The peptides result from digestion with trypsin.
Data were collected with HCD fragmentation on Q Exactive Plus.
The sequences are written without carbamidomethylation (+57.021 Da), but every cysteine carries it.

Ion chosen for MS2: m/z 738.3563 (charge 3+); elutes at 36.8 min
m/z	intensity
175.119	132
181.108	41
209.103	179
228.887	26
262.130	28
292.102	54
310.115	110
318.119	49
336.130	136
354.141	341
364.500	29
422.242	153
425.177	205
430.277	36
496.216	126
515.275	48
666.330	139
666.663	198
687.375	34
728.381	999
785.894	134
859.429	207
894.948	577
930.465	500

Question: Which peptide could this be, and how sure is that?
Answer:
1. DTHAAFDPVTEADRGAEAAIR: very high, 99%

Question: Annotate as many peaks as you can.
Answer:
175.119: y1
430.277: y4
687.375: y7
422.242: y8^2
515.275: y10^2
728.381: y14^2
785.894: y15^2
859.429: y16^2
894.948: y17^2
930.465: y18^2
666.330: y19^3
354.141: b3
425.177: b4
496.216: b5
336.130: b3-H2O
181.108: internal-HA-CO
209.103: internal-HA
666.663: y19^3+i